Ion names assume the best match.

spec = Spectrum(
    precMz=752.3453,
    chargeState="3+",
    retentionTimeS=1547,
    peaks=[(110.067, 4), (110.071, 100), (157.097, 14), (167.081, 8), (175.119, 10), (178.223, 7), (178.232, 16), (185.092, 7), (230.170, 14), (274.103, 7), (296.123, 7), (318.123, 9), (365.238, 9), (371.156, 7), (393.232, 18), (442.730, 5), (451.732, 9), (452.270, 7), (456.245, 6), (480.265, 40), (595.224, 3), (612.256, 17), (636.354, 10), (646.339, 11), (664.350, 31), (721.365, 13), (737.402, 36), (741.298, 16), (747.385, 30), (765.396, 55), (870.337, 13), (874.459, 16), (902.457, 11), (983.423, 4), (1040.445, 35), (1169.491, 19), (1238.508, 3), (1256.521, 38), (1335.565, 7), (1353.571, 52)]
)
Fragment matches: [(175.12, "y1 +R"), (612.26, "y4 +NYC[Carbamidomethyl]"), (741.30, "y5 +E"), (371.16, "y5²⁺"), (870.34, "y6 +E"), (983.42, "y7 +L"), (1040.45, "y8 +G"), (1169.49, "y9 +E"), (1256.52, "y10 +S"), (1353.57, "y11 +P"), (393.23, "b1 +[TMT6plex]-Y"), (480.27, "b2 +S"), (664.35, "b4 +PS"), (765.40, "b5 +T"), (902.46, "b6 +H"), (451.73, "b6²⁺"), (318.12, "y2-NH3"), (595.22, "y4-NH3"), (1238.51, "y10-H2O"), (1335.57, "y11-H2O"), (646.34, "b4-H2O"), (747.39, "b5-H2O"), (442.73, "b6-H2O²⁺"), (365.24, "a1"), (452.27, "a2"), (636.35, "a4"), (737.40, "a5"), (874.46, "a6"), (157.10, "int(SP-CO)"), (167.08, "int(SP-H2O)"), (185.09, "int(SP)"), (274.10, "int(SEG)"), (110.07, "Imm-H"), (230.17, "tag ion")]
Candidates, best first:
- [TMT6plex]-YSPSTHPSEGLEENYC[Carbamidomethyl]R: 0.99
Matched intensity: 93% | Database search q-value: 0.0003

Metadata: The sample derives from Rattus norvegicus. Thermal proteome profiling is applied to tissues from animals dosed with the histone deacetylase inhibitor panobinostat, and to whole blood, to map proteome-wide thermal stability and organ-specific target and off-target engagement. Samples heated across a temperature range are multiplexed with TMT10 labels, so each run holds several temperature points. Protease for the digest: trypsin. The instrument was Q Exactive, and the fragmentation method was HCD.